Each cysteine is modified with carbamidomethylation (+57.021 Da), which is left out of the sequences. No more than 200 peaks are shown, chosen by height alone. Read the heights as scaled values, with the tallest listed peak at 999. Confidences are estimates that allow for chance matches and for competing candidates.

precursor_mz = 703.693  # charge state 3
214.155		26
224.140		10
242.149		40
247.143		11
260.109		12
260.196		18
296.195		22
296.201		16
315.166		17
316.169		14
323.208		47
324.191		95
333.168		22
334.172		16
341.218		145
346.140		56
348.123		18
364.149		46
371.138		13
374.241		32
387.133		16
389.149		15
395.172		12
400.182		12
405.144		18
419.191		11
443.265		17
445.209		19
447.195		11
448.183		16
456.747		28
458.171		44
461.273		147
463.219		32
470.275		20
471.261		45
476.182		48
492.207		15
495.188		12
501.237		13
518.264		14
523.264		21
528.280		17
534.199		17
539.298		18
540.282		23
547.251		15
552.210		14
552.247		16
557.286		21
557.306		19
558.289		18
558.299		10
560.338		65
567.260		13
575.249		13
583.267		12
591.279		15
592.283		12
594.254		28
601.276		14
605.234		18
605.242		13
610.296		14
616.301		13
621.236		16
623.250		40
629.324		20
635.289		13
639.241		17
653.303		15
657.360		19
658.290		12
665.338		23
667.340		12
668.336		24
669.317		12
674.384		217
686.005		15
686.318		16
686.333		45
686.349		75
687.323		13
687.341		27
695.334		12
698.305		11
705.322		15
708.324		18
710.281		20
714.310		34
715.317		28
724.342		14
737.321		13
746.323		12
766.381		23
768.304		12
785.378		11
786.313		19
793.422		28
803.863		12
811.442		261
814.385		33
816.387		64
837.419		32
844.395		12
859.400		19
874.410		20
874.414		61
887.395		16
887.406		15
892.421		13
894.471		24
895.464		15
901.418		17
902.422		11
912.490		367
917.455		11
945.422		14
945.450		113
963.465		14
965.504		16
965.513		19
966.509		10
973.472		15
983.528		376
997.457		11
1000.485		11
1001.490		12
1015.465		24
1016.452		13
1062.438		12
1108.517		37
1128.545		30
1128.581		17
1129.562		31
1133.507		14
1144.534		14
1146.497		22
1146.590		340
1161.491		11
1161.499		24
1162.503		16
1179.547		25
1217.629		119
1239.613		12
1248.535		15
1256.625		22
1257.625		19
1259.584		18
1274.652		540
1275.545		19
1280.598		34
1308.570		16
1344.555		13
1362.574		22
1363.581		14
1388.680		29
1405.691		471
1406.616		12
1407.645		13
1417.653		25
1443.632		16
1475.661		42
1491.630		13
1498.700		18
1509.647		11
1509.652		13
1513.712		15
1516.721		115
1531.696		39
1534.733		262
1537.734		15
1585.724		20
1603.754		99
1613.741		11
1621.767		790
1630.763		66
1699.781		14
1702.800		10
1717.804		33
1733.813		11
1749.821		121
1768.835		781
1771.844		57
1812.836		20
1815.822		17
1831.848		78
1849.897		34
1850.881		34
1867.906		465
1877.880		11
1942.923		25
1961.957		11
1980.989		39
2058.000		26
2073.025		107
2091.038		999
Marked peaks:
- 260.196: y2 +IK
- 374.241: y3 +N
- 461.273: y4 +S
- 560.338: y5 +V
- 674.384: y6 +N
- 811.442: y7 +H
- 912.490: y8 +T
- 456.747: y8++
- 983.528: y9 +A
- 1146.590: y10 +Y
- 1217.629: y11 +A
- 1274.652: y12 +G
- 1405.691: y13 +M
- 1534.733: y14 +E
- 1621.767: y15 +S
- 1768.835: y16 +F
- 1867.906: y17 +V
- 1980.989: y18 +L
- 242.149: b2 +QL
- 341.218: b3 +V
- 892.421: b8
- 963.465: b9 +A
- 443.265: y4-H2O
- 657.360: y6-NH3
- 895.464: y8-NH3
- 965.513: y9-H2O
- 1128.581: y10-H2O
- 1129.562: y10-NH3
- 1516.721: y14-H2O
- 1603.754: y15-H2O
- 1849.897: y17-H2O
- 224.140: b2-H2O
- 323.208: b3-H2O
- 324.191: b3-NH3
- 470.275: b4-H2O
- 471.261: b4-NH3
- 557.306: b5-H2O
- 686.349: b6-H2O
- 874.414: b8-H2O
- 945.450: b9-H2O
- 1108.517: b10-H2O
- 1179.547: b11-H2O
- 1280.598: b12-H2O
- 1417.653: b13-H2O
- 1531.696: b14-H2O
- 1630.763: b15-H2O
- 816.387: b15-NH3++
- 1717.804: b16-H2O
- 859.400: b16-H2O++
- 1831.848: b17-H2O
- 214.155: a2
- 247.143: int VF
- 260.109: int MGA
- 315.166: int SNI
- 346.140: int FSE-H2O
- 348.123: int SEM
- 364.149: int FSE
- 389.149: int EMGA
- 405.144: int SEMG
- 463.219: int VFSE
- 495.188: int FSEM
- 966.509: y9-H2O 13C
Hits:
1. QLVFSEMGAYATHNVSNIK	near certain
Mods: none
Chemical formula: C93H145N25O29S
Monoisotopic mass: 2108.0361 Da
Bond coverage: 17 of 18
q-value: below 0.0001
Source protein: Uncharacterized protein (D1632_15940, A0A3M7LA08)
Protein positions: 50-68
Organism: Chryseobacterium nematophagum
Neutral mass: 2108.057 Da

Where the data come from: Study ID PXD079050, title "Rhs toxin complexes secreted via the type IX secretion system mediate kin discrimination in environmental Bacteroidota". The sample was sourced from Chryseobacterium nematophagum. Protease: trypsin. Spectra were acquired on timsTOF HT.